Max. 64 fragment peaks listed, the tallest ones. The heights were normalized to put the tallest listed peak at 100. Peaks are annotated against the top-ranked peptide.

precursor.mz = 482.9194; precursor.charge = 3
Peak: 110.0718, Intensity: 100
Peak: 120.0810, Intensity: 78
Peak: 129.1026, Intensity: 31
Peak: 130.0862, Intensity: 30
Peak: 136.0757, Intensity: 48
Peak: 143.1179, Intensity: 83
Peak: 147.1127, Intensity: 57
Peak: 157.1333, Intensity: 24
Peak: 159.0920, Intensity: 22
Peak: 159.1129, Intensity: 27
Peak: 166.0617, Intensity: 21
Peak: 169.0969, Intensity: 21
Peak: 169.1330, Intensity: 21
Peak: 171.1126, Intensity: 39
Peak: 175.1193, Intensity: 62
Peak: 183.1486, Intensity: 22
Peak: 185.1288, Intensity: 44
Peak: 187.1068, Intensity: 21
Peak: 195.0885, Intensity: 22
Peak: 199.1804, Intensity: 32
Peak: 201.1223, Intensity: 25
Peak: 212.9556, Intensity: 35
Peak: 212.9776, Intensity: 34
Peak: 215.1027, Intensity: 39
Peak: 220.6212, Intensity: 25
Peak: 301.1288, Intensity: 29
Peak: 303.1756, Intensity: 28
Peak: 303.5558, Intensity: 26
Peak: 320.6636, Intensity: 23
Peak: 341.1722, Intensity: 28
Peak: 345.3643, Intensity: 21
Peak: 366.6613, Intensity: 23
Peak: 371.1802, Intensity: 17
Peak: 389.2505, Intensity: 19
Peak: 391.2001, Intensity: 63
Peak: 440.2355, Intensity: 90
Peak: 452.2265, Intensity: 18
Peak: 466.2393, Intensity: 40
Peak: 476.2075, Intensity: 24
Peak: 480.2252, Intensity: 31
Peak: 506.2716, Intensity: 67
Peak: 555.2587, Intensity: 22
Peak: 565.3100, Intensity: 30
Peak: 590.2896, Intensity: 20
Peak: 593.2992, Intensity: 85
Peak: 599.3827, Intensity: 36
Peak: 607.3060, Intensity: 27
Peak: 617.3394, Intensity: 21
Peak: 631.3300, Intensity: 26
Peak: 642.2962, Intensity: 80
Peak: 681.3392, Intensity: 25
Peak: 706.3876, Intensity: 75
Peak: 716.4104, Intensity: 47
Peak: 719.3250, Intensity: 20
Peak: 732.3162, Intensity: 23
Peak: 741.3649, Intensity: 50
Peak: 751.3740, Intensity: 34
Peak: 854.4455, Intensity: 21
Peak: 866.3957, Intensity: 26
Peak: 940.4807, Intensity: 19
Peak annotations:
m/z 175.1193: y1 +R
m/z 303.1756: y3 +GA
m/z 440.2355: y4 +H
m/z 220.6212: y4++
m/z 555.2587: y5 +N[Deamidated]
m/z 642.2962: y6 +S
m/z 741.3649: y7 +V
m/z 371.1802: y7++
m/z 854.4455: y8 +L
m/z 195.0885: b2 +HG
m/z 480.2252: b5 +LDG
m/z 593.2992: b6 +I
m/z 706.3876: b7 +L
m/z 452.2265: a5
m/z 565.3100: a6
m/z 110.0718: imm(H)
Ranked matches: {"HGLDGILVSN[Deamidated]HGAR": "99%"}
Chemical formula: C61H99N21O20 | Monoisotopic mass: 1445.7375 Da | Bond coverage: 9 of 13 | Source protein: (S)-2-hydroxy-acid oxidase (HAO1, E1BC79) | Position in protein: 250-263 | Protein's organism: Bos taurus | Neutral mass: 1445.736 Da | Stretches of unproven order: H1-G2, L3-G5, G12-A13

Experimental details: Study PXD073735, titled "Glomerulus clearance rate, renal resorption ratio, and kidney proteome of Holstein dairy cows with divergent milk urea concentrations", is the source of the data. The origin of the sample is Bos taurus. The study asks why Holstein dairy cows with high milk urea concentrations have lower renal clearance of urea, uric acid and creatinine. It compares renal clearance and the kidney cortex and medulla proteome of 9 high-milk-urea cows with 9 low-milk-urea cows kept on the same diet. The digesting enzyme was trypsin. Mass spectrometer used: Q Exactive HF.